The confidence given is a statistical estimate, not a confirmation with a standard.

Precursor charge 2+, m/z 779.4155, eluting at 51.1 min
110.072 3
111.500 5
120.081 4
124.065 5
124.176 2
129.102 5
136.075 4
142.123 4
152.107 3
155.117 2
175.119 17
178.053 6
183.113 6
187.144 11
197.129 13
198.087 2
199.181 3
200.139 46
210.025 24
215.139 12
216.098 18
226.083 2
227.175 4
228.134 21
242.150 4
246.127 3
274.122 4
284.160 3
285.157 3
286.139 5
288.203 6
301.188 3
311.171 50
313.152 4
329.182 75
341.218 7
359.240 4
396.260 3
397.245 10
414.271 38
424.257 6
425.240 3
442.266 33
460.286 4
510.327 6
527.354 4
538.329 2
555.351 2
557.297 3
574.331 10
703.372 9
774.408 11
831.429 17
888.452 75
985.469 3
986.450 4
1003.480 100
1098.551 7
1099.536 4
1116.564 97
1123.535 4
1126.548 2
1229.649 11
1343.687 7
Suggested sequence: LTNILDGGAENTALR
Match probability: 99%
PTMs: none
Calculated mass: 1556.8158 Da
Error: +0.4 ppm
Share of listed intensity explained: 86%
Bonds covered: 13 of 14
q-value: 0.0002
Protein: Acyl-coenzyme A oxidase (ACOX2, A0ABI7YSE2)
Organism: Felis catus
Residues the ladder does not order: L1-T2
Peak annotations:
175.119  y_1
187.144  a_2
197.129  b_2-H2O
198.087  int. TN-H2O
199.181  int. IL-CO
200.139  int. NI-CO
215.139  b_2
216.098  int. TN
227.175  int. IL
228.134  int. NI
286.139  int. LDG
288.203  y_2
301.188  a_3
311.171  b_3-H2O
329.182  b_3
341.218  int. NIL
359.240  y_3
414.271  a_4
424.257  b_4-H2O
425.240  b_4-NH3
442.266  b_4
460.286  y_4
527.354  a_5
538.329  b_5-NH3
555.351  b_5
574.331  y_5
703.372  y_6
774.408  y_7
831.429  y_8
888.452  y_9
985.469  y_10-H2O
986.450  y_10-NH3
1003.480  y_10
1098.551  b_11
1099.536  y_11-NH3
1116.564  y_11
1229.649  y_12
1343.687  y_13

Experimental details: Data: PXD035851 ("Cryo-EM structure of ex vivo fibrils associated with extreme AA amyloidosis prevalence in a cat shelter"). The biological material was derived from Felis catus. Recorded for this sample: strain: domestic short hair; material: kidney; health: AA amyloidosis with renal failure; setting: animal shelter. Protease for the digest: trypsin. Spectra from Q Exactive, fragmentation method HCD.